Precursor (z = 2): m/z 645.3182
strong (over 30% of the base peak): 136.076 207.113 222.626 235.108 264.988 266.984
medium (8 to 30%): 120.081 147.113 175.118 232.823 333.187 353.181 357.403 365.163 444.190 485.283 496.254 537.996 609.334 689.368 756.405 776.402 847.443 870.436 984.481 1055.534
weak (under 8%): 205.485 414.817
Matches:
1) AYANNFLYSAR (secure)
Modified residues: none
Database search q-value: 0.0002
Measured neutral mass: 1288.622 Da
Residues whose order the peaks leave open: A1-Y2, S9-A10
Identified fragments: [(175.12, "y1"), (333.19, "y3"), (496.25, "y4"), (609.33, "y5"), (756.41, "y6"), (870.44, "y7"), (984.48, "y8"), (1055.53, "y9"), (235.11, "b2"), (207.11, "a2"), (120.08, "immonium F"), (136.08, "immonium Y")]

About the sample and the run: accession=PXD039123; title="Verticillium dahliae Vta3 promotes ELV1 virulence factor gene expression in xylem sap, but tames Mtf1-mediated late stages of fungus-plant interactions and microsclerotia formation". Species sampled: Verticillium dahliae JR2. Experimental condition: strain: JR2; material: mycelium; medium: potato dextrose medium; time: 5 days growth; extract: GFP-Trap pull-down eluate. Digestion of the proteins employed trypsin. The peptides were measured on Q Exactive HF. Processing: isotope clusters collapsed and converted to charge 1; other peaks left as measured.